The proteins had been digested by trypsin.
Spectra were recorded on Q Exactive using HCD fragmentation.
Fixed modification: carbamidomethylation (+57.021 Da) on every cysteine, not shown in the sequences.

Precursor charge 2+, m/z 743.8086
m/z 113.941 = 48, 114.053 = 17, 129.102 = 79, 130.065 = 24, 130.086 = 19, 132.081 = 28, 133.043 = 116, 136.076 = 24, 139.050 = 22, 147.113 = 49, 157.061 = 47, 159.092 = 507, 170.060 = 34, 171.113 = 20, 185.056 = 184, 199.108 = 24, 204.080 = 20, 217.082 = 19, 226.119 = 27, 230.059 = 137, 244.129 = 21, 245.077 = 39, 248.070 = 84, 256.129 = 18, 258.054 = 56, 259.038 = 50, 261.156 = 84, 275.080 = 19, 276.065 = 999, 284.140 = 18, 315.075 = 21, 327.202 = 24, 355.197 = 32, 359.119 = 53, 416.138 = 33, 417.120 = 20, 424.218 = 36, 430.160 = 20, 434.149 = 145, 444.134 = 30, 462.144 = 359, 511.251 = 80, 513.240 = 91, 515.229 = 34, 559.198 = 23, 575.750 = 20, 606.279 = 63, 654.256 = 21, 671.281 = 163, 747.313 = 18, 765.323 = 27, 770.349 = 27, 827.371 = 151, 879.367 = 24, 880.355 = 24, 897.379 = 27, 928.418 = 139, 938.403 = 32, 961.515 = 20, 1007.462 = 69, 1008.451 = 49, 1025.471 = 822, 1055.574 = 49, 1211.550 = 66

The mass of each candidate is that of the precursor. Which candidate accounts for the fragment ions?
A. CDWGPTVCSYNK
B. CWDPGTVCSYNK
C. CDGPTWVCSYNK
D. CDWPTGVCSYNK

D = CDWPTGVCSYNK. For the b and y ions, the match counts are 12 for A, 11 for B, 9 for C and 15 for D.

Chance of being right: 99%
Explained peaks: y1-H2O (129.102), y1-NH3 (130.086), a1 (133.043), imm. Y (136.076), y1 (147.113), imm. W (159.092), internal-PT-CO (171.113), internal-PT (199.108), y2-NH3 (244.129), a2 (248.070), internal-PTG (256.129), b2-H2O (258.054), y2 (261.156), b2 (276.065), internal-WP (284.140), internal-PTGV (355.197), y3 (424.218), a3 (434.149), b3-H2O (444.134), b3 (462.144), y4 (511.251), y9++ (513.240), internal-PTGVC (515.229), b4 (559.198), y10++ (606.279), y5-NH3 (654.256), y5 (671.281), y6 (770.349), y7 (827.371), y8 (928.418), y9-H2O (1007.462), y9-NH3 (1008.451), y9 (1025.471), y10 (1211.550)